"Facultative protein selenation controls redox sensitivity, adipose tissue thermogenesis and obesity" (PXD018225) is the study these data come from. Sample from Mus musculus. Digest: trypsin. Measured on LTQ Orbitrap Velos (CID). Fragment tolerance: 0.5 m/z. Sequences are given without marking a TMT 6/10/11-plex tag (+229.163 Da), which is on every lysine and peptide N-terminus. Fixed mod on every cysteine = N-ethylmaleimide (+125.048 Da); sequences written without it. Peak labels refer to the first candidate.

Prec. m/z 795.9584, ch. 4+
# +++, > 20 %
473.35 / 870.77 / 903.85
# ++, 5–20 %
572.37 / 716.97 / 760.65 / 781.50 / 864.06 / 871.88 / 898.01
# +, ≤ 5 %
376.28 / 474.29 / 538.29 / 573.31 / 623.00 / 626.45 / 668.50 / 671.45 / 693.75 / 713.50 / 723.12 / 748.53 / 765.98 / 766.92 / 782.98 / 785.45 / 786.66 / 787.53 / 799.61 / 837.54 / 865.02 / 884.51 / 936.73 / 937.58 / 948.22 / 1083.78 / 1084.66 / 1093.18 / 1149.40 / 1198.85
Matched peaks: y1 at 376.28; y2 at 473.35; y3 at 572.37; y4 at 671.45; y5 at 785.45; y6 at 884.51; b7^2+ at 668.50; b8^2+ at 716.97; b10^2+ at 864.06; b12^2+ at 948.22; b17^2+ at 1198.85; y2 isotope at 474.29; y3 isotope at 573.31
Peptide call: LPDYKPYPMYPATTSLVNVVPK (confident, 99%)
Modifications: only the fixed ones
Chemical formula: C142[13C]12H241N28[15N]3O38S
Error: +4.1 ppm
Matched intensity: 23%
Bond coverage: 10 of 21
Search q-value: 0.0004
Protein match: Cyclin-dependent kinase 5 (Cdk5, P49615)
Location: 233-254
Taxon: Mus musculus
Neutral mass: 3179.804 Da